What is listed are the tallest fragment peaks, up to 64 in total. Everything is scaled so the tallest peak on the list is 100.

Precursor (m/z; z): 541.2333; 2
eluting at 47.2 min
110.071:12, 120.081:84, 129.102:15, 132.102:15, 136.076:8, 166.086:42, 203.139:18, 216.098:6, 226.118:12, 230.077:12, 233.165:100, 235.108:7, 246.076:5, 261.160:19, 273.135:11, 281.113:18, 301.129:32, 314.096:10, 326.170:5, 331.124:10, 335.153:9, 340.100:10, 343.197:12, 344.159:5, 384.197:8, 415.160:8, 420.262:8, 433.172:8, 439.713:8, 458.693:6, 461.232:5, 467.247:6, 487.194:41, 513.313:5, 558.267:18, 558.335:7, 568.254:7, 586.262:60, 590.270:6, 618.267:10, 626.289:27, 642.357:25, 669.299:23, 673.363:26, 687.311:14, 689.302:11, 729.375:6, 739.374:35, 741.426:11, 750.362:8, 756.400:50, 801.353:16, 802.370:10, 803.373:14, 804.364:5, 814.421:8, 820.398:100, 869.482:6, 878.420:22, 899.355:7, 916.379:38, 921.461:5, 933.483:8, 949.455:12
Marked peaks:
- 166.086: y1 +F
- 281.113: y2 +D
- 301.129: b2 +HY
- 487.194: b4 +GE
- 586.262: b5 +V
- 687.311: b6 +T
- 344.159: b6²⁺
- 801.353: b7 +N
- 916.379: b8 +D
- 458.693: b8²⁺
- 568.254: b5-H2O
- 669.299: b6-H2O
- 335.153: b6-H2O²⁺
- 899.355: b8-NH3
- 273.135: a2
- 558.267: a5
- 331.124: int(TND)
- 110.071: immonium H
- 120.081: immonium F
- 136.076: immonium Y
Proposed sequence: HYGEVTNDF
Confidence in the match: confident
Other contenders: n/a
PTMs: none | Chemical formula: C48H64N12O17 | Calculated mass: 1080.4512 Da | Explained intensity: 39% | Source protein: Large ribosomal subunit protein uL3 (RPL3, P39023) | Taxon: Homo sapiens
Likely interfering peptide: FIM[Oxidation]DRAQAL (2+), giving y1 132.102, y2 203.139, b2 261.160, y5 558.335, y6 673.363, b6 750.362, y7 820.398, b7 878.420, y8 933.483, b8 949.455

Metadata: Organism(s): Homo sapiens. Conditions of this sample: extract: HLA-I bound peptides (immunoprecipitation). The peptides were analyzed without enzymatic digestion. These are HCD spectra acquired on Orbitrap Fusion Lumos.